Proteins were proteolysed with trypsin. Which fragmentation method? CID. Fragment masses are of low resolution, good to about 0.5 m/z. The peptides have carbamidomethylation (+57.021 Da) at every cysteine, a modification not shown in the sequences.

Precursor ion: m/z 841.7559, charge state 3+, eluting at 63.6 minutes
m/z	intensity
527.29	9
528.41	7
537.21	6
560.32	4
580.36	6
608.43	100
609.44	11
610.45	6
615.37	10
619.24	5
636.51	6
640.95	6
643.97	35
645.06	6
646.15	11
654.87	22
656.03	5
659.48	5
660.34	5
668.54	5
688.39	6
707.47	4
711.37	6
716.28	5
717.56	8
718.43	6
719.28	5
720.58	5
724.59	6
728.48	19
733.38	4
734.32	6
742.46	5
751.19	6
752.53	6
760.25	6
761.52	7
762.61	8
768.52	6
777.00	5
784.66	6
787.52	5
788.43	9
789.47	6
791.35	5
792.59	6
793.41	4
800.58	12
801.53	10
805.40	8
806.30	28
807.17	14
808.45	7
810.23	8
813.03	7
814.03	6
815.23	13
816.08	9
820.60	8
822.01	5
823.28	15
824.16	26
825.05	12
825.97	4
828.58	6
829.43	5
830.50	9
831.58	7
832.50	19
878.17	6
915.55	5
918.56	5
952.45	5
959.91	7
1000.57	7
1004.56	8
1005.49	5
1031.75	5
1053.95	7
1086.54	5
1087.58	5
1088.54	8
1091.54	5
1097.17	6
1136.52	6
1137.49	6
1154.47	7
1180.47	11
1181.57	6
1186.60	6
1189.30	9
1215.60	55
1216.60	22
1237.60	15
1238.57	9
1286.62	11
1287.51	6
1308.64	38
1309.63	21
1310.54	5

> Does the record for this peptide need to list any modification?
No modifications to list.

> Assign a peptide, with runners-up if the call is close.
  KPVDSSFIDTFAPNCGVQAASLAK (prob. 0.99)

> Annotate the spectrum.
y6 at 560.32, y7 +Q at 688.39, y8 +V at 787.52, y10 +CG at 1004.56, y12 +PN at 1215.60, y12++ at 608.43, y13 +A at 1286.62, y13++ at 643.97, b5 at 527.29, b7 +SF at 761.52, b11 at 1237.60, b12 +A at 1308.64, b12++ at 654.87, b23++ or y23-H2O++ at 1189.30, y10 isotope at 1005.49, y12 isotope at 1216.60, b11 isotope at 1238.57, y13 isotope at 1287.51, b12 isotope at 1309.63

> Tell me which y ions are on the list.
y6, y7, y8, y10, y12 and y13.

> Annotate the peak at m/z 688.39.
The ion at m/z 688.39 is y7, corresponding to the last 7 residues (QAASLAK), charge 1+.

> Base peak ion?
What appears at m/z 608.43 is y12++, namely the last 12 residues (PNCGVQAASLAK), charge 2+.